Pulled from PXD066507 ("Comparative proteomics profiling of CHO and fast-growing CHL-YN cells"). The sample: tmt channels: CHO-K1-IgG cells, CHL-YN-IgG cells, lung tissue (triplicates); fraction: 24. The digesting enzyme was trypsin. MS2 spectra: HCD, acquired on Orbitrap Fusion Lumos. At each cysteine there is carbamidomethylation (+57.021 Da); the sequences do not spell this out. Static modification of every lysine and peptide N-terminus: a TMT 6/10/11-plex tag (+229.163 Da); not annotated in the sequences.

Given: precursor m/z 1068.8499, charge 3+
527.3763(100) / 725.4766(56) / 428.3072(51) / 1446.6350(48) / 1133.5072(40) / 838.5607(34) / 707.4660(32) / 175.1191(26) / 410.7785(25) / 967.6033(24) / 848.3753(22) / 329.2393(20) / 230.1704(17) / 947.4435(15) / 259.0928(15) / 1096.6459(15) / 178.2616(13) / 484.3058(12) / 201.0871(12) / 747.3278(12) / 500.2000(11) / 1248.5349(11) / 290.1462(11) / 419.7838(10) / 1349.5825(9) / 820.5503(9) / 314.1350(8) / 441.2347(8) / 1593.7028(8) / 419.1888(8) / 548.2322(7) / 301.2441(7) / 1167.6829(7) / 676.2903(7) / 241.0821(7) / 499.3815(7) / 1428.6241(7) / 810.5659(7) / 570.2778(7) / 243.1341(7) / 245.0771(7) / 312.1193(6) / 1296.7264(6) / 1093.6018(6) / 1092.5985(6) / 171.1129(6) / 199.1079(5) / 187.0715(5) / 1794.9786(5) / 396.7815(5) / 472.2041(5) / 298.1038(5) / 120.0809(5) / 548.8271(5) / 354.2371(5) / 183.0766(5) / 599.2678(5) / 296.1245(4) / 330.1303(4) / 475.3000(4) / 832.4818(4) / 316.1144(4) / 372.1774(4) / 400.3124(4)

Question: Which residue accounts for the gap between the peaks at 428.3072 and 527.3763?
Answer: With a residue mass of 99.0684, valine (V) matches the gap of 99.0691.

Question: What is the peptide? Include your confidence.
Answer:
#1 VVVPTIEEAEADEFPTDGEVTAQEEDR, probability 0.99

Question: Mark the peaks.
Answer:
175.1191 y1
290.1462 y2
419.1888 y3
548.2322 y4
676.2903 y5
747.3278 y6
848.3753 y7
947.4435 y8
1133.5072 y10
1248.5349 y11
1349.5825 y12
1446.6350 y13
1593.7028 y14
329.2393 b1
428.3072 b2
527.3763 b3
725.4766 b5
838.5607 b6
967.6033 b7
1096.6459 b8
1167.6829 b9
1296.7264 b10
1428.6241 y13-18
707.4660 b5-18
820.5503 b6-18
301.2441 a1
400.3124 a2
499.3815 a3
810.5659 a6
171.1129 int PT-28
183.0766 int EA-18
187.0715 int AD
199.1079 int PT
201.0871 int EA
241.0821 int EE-18
243.1341 int IE
245.0771 int DE
259.0928 int EE
296.1245 int PTD-18
298.1038 int EAD-18
312.1193 int EEA-18
314.1350 int PTD
316.1144 int EAD
330.1303 int EEA
372.1774 int IEE
441.2347 int PTIE
500.2000 int PTDGE
570.2778 int PTIEE
599.2678 int PTDGEV
120.0809 imm(F)
230.1704 intact tag

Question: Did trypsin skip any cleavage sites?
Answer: Missed sites: 0.

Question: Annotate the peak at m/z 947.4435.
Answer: Assignment for m/z 947.4435: y8, i.e. the last 8 residues (VTAQEEDR), charge 1+.